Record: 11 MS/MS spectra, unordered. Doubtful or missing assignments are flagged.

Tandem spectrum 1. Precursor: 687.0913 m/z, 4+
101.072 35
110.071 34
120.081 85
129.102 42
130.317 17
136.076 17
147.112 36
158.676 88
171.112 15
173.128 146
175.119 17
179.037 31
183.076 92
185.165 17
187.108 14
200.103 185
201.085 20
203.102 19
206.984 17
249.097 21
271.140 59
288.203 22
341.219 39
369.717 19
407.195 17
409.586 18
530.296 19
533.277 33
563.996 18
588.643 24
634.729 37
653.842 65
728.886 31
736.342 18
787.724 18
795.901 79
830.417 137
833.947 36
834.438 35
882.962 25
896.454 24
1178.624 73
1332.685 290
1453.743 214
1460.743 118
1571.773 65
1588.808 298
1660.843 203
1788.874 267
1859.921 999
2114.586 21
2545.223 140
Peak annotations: 175.119 is y_1, 533.277 is y_9^2, 1178.624 is y_10, 653.842 is y_11^2, 1453.743 is y_12, 833.947 is y_14^2, 588.643 is y_15^3, 787.724 is y_20^3, 2545.223 is y_22, 173.128 is a_2, 101.072 is imm(Q), 110.071 is imm(H), 120.081 is imm(F), 136.076 is imm(Y)
Proposed sequence: SLPSHMEEAPNVFQLYQRPTSASR
Certainty: 0.90
Cleavages seen: 9 of 23

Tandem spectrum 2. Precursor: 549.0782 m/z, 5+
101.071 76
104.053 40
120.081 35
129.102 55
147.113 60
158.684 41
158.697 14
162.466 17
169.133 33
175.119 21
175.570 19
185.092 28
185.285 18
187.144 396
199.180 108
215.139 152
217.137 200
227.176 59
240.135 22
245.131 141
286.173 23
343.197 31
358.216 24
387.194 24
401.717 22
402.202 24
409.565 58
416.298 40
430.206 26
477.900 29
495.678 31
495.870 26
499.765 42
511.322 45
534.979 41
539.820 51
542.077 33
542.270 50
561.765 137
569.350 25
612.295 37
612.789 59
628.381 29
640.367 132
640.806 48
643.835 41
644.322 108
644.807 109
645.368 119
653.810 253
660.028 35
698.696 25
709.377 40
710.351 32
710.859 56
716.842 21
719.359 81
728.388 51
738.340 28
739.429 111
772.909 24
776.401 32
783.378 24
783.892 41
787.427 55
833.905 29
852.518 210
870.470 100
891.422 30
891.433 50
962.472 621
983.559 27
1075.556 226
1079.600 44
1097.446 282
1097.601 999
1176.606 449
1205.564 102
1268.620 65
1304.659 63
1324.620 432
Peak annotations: 147.113 is y_1, 416.298 is y_3, 645.368 is y_6, 776.401 is y_7, 891.433 is y_8, 962.472 is y_9, 1075.556 is y_10, 1176.606 is y_11, 1304.659 is y_12, 709.377 is y_13^2, 215.139 is b_2, 286.173 is b_3, 561.765 is b_10^2, 612.295 is b_11^2, 1324.620 is b_12, 719.359 is b_13^2, 783.378 is b_14^2, 833.905 is b_15^2, 129.102 is y_1-18, 643.835 is y_12-18^2, 644.322 is y_12-17^2, 1205.564 is b_11-18, 653.810 is b_12-18^2, 710.351 is b_13-18^2, 187.144 is a_2, 343.197 is int. TLQ, 101.071 is imm(Q), 104.053 is imm(M)
Proposed sequence: TLAAHDRDNQTTLQTLADMGGDLRK
Certainty: 0.99
Cleavages seen: 14 of 24

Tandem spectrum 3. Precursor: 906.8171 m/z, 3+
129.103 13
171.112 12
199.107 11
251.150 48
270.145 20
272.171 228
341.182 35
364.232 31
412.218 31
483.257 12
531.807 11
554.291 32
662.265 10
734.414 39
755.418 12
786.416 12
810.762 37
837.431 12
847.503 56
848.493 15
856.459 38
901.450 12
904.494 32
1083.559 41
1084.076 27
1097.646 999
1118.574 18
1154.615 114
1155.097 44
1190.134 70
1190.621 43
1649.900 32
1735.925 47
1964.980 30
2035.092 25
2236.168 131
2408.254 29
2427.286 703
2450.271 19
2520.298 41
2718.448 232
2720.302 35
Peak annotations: 2236.168 is y_19, 412.218 is b_4, 483.257 is b_5, 904.494 is b_9, 755.418 is b_15-18^2, 2718.448 is precursor
Proposed sequence: KPGEARPAPAQKPAQLKEEKMEER
Certainty: 0.60

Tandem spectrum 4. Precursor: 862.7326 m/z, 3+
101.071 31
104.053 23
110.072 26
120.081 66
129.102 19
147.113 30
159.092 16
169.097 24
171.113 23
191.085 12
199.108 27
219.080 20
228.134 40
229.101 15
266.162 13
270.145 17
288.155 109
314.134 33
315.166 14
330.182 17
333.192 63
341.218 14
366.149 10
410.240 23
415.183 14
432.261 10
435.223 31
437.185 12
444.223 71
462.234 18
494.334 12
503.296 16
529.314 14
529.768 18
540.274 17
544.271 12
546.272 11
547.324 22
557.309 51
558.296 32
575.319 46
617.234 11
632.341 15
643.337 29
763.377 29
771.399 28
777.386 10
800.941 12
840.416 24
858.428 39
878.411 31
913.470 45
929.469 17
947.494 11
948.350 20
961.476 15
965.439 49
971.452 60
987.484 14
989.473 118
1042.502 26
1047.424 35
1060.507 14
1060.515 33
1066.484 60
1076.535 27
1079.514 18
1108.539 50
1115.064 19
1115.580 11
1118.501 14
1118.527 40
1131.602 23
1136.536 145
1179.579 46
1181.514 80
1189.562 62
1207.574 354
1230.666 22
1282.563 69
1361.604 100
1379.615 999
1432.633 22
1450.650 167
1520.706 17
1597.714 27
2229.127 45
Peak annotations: 147.113 is y_1, 333.192 is y_2, 432.261 is y_3, 503.296 is y_4, 632.341 is y_5, 763.377 is y_6, 878.411 is y_7, 965.439 is y_8, 1066.484 is y_9, 1181.514 is y_10, 1282.563 is y_11, 1379.615 is y_12, 1450.650 is y_13, 1597.714 is y_14, 266.162 is b_2, 544.271 is b_4, 643.337 is b_5, 771.399 is b_6, 858.428 is b_7, 989.473 is b_8, 1136.536 is b_9, 1207.574 is b_10, 1520.706 is b_13, 129.102 is y_1-18, 1361.604 is y_12-18, 1432.633 is y_13-18, 840.416 is b_7-18, 971.452 is b_8-18, 1118.527 is b_9-18, 1189.562 is b_10-18, 1118.501 is b_20-18^2, 961.476 is a_8, 1108.539 is a_9, 1179.579 is a_10, 169.097 is int. AP, 171.113 is int. AV, 191.085 is int. SM-28, 199.108 is int. PT, 219.080 is int. SM, 228.134 is int. VQ, 270.145 is int. APT, 314.134 is int. PTD, 315.166 is int. VQS, 366.149 is int. SMF, 415.183 is int. PTDT, 437.185 is int. SMFA, 101.071 is imm(Q), 104.053 is imm(M), 110.072 is imm(H), 120.081 is imm(F), 159.092 is imm(W)
Proposed sequence: HKFMVQSMFAPTDTSDMEAVWK
Certainty: 0.99
Cleavages seen: 19 of 21

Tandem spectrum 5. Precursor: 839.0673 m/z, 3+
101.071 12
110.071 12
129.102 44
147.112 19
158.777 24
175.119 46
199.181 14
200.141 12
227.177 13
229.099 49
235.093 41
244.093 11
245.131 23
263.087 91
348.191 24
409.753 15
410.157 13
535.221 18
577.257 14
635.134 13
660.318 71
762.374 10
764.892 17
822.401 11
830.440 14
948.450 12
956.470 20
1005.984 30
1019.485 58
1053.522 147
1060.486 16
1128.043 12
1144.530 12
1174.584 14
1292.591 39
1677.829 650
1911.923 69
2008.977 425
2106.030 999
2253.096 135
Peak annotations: 175.119 is y_1, 1911.923 is y_17, 956.470 is y_17^2, 2008.977 is y_18, 2106.030 is y_19, 1053.522 is y_19^2, 2253.096 is y_20, 263.087 is b_2, 410.157 is b_3, 235.093 is a_2, 244.093 is int. QD, 101.071 is imm(Q)
Proposed sequence: MMFPPPGQSYPDSALPPQRQDR
Certainty: 0.60

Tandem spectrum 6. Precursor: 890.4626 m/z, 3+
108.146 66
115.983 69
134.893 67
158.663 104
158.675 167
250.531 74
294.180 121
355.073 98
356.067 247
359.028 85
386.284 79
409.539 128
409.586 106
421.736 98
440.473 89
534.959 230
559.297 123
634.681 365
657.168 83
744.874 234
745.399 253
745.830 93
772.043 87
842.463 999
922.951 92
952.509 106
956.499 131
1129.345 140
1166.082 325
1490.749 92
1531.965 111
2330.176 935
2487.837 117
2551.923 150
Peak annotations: 745.399 is y_7, 842.463 is y_8, 421.736 is y_8^2, 956.499 is y_9, 2330.176 is y_20, 559.297 is y_5-18
Proposed sequence: EPLPPIQQHIWNM(ox)LNPPAEVTTK
Certainty: 0.60

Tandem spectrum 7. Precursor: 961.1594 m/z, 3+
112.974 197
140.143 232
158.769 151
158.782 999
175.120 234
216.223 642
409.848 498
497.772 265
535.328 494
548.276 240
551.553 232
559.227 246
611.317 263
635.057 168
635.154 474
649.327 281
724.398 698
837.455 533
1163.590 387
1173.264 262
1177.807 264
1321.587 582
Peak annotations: 175.120 is y_1, 548.276 is y_5, 649.327 is y_6, 1321.587 is y_14, 1163.590 is y_24^2, 837.455 is b_8, 611.317 is b_12^2, 724.398 is b_14^2
Proposed sequence: RVGQDPALPADTLLLGDGDAGSLTSASQR
Certainty: 0.90
Cleavages seen: 8 of 28

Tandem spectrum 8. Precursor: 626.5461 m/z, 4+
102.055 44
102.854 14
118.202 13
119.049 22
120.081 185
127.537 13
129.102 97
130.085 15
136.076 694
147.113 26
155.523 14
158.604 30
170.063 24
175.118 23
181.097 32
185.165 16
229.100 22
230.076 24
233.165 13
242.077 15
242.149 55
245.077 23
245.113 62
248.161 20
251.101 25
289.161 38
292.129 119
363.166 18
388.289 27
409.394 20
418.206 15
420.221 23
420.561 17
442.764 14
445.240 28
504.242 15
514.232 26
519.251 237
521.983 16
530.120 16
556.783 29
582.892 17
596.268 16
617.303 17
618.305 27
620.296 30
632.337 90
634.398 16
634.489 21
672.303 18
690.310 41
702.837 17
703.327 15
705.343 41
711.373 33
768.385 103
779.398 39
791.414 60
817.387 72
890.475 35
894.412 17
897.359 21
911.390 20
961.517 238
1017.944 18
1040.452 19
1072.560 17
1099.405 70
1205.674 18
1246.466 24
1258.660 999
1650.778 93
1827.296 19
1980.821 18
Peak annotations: 147.113 is y_1, 388.289 is y_3, 1258.660 is y_11, 420.221 is y_11^3, 711.373 is y_12^2, 768.385 is y_13^2, 1650.778 is y_14, 242.149 is b_2, 504.242 is b_4, 690.310 is b_6, 129.102 is y_1-18, 130.085 is y_1-17, 817.387 is y_14-17^2, 672.303 is b_6-18, 230.076 is int. DN, 245.077 is int. DE, 102.055 is imm(E), 120.081 is imm(F), 136.076 is imm(Y)
Proposed sequence: IQFDEGYDNYPGQEKTDDLKK
Certainty: 0.90
Cleavages seen: 9 of 20

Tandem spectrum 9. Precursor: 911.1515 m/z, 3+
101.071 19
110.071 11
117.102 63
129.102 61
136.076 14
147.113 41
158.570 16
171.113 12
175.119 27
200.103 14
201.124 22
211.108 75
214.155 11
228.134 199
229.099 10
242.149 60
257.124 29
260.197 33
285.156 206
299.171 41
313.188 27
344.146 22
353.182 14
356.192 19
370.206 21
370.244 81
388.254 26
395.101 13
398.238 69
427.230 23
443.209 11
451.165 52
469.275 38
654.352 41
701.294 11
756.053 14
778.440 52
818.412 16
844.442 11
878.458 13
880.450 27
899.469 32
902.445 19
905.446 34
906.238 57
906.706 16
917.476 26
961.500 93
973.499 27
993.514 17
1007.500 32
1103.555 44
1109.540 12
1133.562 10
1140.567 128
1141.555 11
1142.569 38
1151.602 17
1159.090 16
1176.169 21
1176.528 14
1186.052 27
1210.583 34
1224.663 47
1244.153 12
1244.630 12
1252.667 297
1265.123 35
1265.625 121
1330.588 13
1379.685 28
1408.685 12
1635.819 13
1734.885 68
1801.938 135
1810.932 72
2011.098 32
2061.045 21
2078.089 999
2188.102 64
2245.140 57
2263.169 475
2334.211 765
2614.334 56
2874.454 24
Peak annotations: 147.113 is y_1, 260.197 is y_2, 388.254 is y_3, 778.440 is y_7, 1007.500 is y_10, 1408.685 is y_14, 1635.819 is y_16, 818.412 is y_16^2, 1734.885 is y_17, 917.476 is y_18^2, 2078.089 is y_20, 2263.169 is y_22, 2334.211 is y_23, 1252.667 is y_25^2, 228.134 is b_2, 285.156 is b_3, 398.238 is b_4, 469.275 is b_5, 654.352 is b_7, 2188.102 is b_22, 2245.140 is b_23, 129.102 is y_1-18, 370.244 is y_3-18, 2061.045 is y_20-17, 1159.090 is y_23-17^2, 1244.153 is y_25-17^2, 2614.334 is y_26-18, 211.108 is b_2-17, 171.113 is int. GI, 214.155 is int. QI-28, 242.149 is int. QI, 257.124 is int. AGQ, 299.171 is int. QGI, 370.206 is int. QGIA, 101.071 is imm(Q)
Proposed sequence: VQGIAGQPFVVLNSGEKGGDSFGVQIK
Certainty: 0.99
Cleavages seen: 16 of 26

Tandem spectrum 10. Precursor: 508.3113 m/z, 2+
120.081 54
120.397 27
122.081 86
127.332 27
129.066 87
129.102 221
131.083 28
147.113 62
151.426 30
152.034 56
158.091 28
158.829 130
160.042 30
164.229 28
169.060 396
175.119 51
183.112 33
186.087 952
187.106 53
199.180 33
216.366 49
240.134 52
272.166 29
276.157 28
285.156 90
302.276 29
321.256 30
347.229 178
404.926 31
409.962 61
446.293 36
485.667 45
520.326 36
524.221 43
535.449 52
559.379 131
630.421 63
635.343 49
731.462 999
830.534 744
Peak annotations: 147.113 is y_1, 347.229 is y_3, 446.293 is y_4, 559.379 is y_5, 630.421 is y_6, 731.462 is y_7, 830.534 is y_8, 186.087 is b_2, 285.156 is b_3, 129.102 is y_1-18, 169.060 is b_2-17, 158.091 is a_2, 187.106 is int. VS
Proposed sequence: GQVTALVSLK
Certainty: 0.99
Cleavages seen: 7 of 9

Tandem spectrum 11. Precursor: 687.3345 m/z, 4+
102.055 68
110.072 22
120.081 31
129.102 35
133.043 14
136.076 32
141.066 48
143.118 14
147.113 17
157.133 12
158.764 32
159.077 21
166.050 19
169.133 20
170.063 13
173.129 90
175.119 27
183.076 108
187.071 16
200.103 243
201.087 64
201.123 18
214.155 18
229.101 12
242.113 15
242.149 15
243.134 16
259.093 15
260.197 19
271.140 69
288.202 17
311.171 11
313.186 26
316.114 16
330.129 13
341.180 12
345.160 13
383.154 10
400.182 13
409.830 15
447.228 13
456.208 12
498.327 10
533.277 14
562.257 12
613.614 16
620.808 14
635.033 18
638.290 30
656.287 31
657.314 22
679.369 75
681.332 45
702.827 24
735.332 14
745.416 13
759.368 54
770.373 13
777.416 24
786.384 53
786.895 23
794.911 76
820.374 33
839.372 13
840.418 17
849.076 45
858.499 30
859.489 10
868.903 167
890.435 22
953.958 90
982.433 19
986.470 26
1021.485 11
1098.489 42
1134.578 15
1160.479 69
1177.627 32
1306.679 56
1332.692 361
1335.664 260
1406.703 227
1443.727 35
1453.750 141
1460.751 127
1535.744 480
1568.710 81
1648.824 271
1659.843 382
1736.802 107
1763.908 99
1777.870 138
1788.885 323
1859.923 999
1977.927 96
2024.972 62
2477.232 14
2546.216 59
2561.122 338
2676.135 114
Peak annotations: 260.197 is y_2, 1335.664 is y_12, 1406.703 is y_13, 1535.744 is y_14, 1648.824 is y_15, 1777.870 is y_16, 953.958 is y_17^2, 242.113 is b_3, 341.180 is b_4, 456.208 is b_5, 656.287 is b_7, 840.418 is b_9, 1098.489 is b_11, 759.368 is y_14-18^2, 313.186 is a_4, 316.114 is int. DEA, 330.129 is int. AEE, 102.055 is imm(E), 110.072 is imm(H)
Proposed sequence: SGPVDEALAEELEAPRPEEEGSGHKL
Certainty: 0.99
Cleavages seen: 11 of 25

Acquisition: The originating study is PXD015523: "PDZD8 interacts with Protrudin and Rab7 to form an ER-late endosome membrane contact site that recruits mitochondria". The sample was taken from Homo sapiens. The study identifies interaction partners of the ER protein PDZD8 and of Protrudin (ZFYVE27) to characterise an ER–late endosome membrane contact site. Endogenous proteins were immunoprecipitated from crosslinked HCT116 cells with anti-PDZD8 or anti-Protrudin antibodies, or without antibody as control, in three biological replicates each, and analysed by label-free mass spectrometry. DSP-crosslinked HCT116 lysates; antibody pull-down on protein G magnetic beads, on-column trypsin digestion, C18 StageTips; 50 cm PepMap column, 140 min gradient, Q Exactive Plus, data-dependent top-10 HCD; MaxQuant/Andromeda peak lists. Enzymatic digestion was performed using trypsin. The data come from Q Exactive Plus. Peaks come from MaxQuant's processed lists, in which most multiply charged fragments are given as 1+.